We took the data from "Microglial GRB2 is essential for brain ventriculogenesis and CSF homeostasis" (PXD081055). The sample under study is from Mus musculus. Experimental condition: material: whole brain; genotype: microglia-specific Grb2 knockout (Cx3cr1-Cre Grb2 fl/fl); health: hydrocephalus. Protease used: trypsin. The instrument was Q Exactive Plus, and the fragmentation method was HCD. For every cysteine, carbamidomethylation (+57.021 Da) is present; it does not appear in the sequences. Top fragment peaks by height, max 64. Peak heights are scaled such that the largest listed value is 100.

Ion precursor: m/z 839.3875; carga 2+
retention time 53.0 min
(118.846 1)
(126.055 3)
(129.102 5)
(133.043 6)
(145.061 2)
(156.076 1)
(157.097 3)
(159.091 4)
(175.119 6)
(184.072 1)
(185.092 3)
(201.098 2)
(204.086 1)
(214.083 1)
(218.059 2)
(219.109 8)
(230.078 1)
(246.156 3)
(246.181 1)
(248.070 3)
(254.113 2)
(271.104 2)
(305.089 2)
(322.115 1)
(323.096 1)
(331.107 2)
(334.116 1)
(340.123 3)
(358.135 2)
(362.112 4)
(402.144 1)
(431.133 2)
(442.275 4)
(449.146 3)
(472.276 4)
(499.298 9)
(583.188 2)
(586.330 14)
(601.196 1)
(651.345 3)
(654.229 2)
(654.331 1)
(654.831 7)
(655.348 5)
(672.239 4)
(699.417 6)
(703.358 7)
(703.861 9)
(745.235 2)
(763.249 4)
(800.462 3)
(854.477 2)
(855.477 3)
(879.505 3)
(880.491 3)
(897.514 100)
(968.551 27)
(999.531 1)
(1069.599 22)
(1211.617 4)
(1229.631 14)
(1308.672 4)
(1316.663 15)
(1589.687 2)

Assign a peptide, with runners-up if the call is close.
1. GSGCSCTAPTLSGPVAR (prob. 0.99)

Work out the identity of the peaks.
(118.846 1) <unknown>
(126.055 3) <unknown>
(129.102 5) <unknown>
(133.043 6) <imm(C(cam))>
(145.061 2) <b2>
(156.076 1) <unknown>
(157.097 3) <unknown>
(159.091 4) <unknown>
(175.119 6) <y1>
(184.072 1) <b3-H2O>
(185.092 3) <unknown>
(201.098 2) <unknown>
(204.086 1) <unknown>
(214.083 1) <unknown>
(218.059 2) <GC internal>
(219.109 8) <unknown>
(230.078 1) <unknown>
(246.156 3) <y2>
(246.181 1) <unknown>
(248.070 3) <CS internal>
(254.113 2) <unknown>
(271.104 2) <unknown>
(305.089 2) <SGC internal>
(322.115 1) <unknown>
(323.096 1) <unknown>
(331.107 2) <unknown>
(334.116 1) <a4>
(340.123 3) <unknown>
(358.135 2) <unknown>
(362.112 4) <b4>
(402.144 1) <unknown>
(431.133 2) <b5-H2O>
(442.275 4) <y4>
(449.146 3) <b5>
(472.276 4) <unknown>
(499.298 9) <y5>
(583.188 2) <unknown>
(586.330 14) <y6>
(601.196 1) <unknown>
(651.345 3) <unknown>
(654.229 2) <unknown>
(654.331 1) <unknown>
(654.831 7) <unknown>
(655.348 5) <unknown>
(672.239 4) <unknown>
(699.417 6) <y7>
(703.358 7) <unknown>
(703.861 9) <unknown>
(745.235 2) <unknown>
(763.249 4) <b8-H2O>
(800.462 3) <y8>
(854.477 2) <unknown>
(855.477 3) <unknown>
(879.505 3) <y9-H2O>
(880.491 3) <y9-NH3>
(897.514 100) <y9>
(968.551 27) <y10>
(999.531 1) <unknown>
(1069.599 22) <y11>
(1211.617 4) <y12-H2O>
(1229.631 14) <y12>
(1308.672 4) <unknown>
(1316.663 15) <y13>
(1589.687 2) <unknown>